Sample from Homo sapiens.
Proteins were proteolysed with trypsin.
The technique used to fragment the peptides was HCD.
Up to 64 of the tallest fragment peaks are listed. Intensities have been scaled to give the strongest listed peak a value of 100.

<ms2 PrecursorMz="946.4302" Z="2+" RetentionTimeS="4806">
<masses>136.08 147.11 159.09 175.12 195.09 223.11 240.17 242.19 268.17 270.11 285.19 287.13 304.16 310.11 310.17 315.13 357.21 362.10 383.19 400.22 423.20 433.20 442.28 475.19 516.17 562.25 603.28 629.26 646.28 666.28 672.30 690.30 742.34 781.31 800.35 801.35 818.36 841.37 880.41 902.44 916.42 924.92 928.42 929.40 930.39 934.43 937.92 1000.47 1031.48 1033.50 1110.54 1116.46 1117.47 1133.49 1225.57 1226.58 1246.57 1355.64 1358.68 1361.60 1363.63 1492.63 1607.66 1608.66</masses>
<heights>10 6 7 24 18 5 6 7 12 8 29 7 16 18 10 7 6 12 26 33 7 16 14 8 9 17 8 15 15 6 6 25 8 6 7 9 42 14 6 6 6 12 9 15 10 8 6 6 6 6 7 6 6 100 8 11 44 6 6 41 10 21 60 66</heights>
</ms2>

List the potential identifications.
1. (+43.01)-IKDMDLWEQQEEER, 99%

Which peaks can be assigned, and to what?
immonium W (159.09) | y1 (175.12) | b2-NH3 (268.17) | b2 (285.19) | y2-NH3 (287.13) | y2 (304.16) | internal DMD (362.10) | b3-NH3 (383.19) | b3 (400.22) | y3 (433.20) | internal DMDL (475.19) | y4 (562.25) | b5-NH3 (629.26) | b5 (646.28) | y5-H2O (672.30) | y5 (690.30) | b6-NH3 (742.34) | y6-H2O (800.35) | y6 (818.36) | b7-NH3 (928.42) | y7-H2O (929.40) | y8-NH3 (1116.46) | y8-NH3 isotope (1117.47) | y8 (1133.49) | y9 (1246.57) | y10 (1361.60) | y11 (1492.63) | y12 (1607.66) | y12 isotope (1608.66)

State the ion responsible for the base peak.
The ion observed at m/z 1133.49 is y8. It represents the last 8 residues (WEQQEEER), charge 1+.

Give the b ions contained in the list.
b2, b3 and b5.

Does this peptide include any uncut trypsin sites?
1 missed, following K2.